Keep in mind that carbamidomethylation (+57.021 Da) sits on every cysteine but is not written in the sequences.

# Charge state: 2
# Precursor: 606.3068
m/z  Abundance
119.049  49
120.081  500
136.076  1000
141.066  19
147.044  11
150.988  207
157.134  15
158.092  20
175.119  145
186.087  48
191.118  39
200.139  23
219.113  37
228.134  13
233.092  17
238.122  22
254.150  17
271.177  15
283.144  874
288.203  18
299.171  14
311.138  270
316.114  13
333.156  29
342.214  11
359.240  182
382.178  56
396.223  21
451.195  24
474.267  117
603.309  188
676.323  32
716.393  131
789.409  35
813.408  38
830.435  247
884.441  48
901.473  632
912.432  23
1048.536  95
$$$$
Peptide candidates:
  YFANLEDAIR (0.99)
Precursor error: +0.7 ppm | Neutral mass: 1210.599 Da
What each peak is: 120.081 imm F, 136.076 imm Y, 158.092 y1-NH3, 175.119 y1, 186.087 internal AN, 191.118 internal FA-CO, 200.139 internal NL-CO, 219.113 internal FA, 228.134 internal NL, 271.177 y2-NH3, 283.144 a2, 288.203 y2, 299.171 internal ANL, 311.138 b2, 316.114 internal EDA, 333.156 internal FAN, 342.214 y3-NH3, 359.240 y3, 382.178 b3, 474.267 y4, 603.309 y5, 716.393 y6, 813.408 y7-NH3, 830.435 y7, 884.441 y8-NH3, 901.473 y8, 1048.536 y9

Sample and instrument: The biological source of the sample is Synechococcus elongatus PCC 7942 = FACHB-805. Digestion of the proteins employed trypsin. Instrument = Q Exactive. Peaks come from MaxQuant's processed lists, in which most multiply charged fragments are given as 1+.